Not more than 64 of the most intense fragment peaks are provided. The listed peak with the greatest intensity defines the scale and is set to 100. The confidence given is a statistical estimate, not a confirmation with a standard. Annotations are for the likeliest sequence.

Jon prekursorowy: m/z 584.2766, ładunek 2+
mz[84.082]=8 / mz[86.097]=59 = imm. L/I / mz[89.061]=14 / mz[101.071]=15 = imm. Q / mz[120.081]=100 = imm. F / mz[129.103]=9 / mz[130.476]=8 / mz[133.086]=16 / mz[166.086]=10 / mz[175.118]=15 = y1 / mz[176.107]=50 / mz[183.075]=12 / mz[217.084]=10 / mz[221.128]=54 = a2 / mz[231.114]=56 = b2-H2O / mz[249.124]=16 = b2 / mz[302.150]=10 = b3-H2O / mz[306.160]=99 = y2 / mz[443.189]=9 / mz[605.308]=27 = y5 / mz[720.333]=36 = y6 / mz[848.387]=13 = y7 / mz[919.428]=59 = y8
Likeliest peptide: FTAQDIADMR, probability 0.99
Formula: C49H78N14O17S | Theoretical neutral mass: 1166.5390 Da | Bond coverage: 6 of 9 | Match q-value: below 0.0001 | Source protein: Quinolinate synthase (nadA, B8H2F3) | Protein positions: 222-231 | Taxon: Caulobacter vibrioides | Residues whose order the peaks leave open: F1-T2, I6-D8

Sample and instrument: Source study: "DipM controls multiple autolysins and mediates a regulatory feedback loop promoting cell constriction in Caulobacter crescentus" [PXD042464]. Sample origin: Caulobacter vibrioides. Experimental condition: strain: NA1000 derivative; material: cells; extract: anti-FLAG co-immunoprecipitation after formaldehyde crosslinking. The protein sample was treated with trypsin for digestion. MS instrument: Q Exactive Plus | fragmentation: HCD.